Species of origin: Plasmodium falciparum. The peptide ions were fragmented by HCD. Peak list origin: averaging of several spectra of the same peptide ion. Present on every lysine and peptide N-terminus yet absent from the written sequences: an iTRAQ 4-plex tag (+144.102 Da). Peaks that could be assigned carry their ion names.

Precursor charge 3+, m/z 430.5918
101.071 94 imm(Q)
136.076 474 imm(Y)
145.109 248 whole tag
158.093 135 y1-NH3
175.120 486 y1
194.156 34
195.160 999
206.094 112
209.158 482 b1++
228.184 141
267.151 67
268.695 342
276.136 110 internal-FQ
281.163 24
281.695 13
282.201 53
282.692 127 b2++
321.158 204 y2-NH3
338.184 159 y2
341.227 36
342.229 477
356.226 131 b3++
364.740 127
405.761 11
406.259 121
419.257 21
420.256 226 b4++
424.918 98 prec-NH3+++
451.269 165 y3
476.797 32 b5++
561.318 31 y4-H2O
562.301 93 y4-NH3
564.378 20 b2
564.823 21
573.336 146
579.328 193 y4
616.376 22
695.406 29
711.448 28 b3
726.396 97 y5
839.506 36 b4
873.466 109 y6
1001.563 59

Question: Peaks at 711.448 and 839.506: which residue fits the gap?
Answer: That is a gap of 128.058, so it matches glutamine (Q) (residue mass 128.059).

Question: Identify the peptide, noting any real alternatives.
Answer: KFFQIYR
Assignment confidence: confident, 99%
Runners-up: n/a

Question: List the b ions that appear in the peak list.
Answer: b1, b2, b3, b4 and b5.

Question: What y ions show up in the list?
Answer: y1, y2, y3, y4, y5 and y6.

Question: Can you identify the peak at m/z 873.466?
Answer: m/z 873.466 is assigned as y6, that is, the last 6 residues (FFQIYR), charge 1+.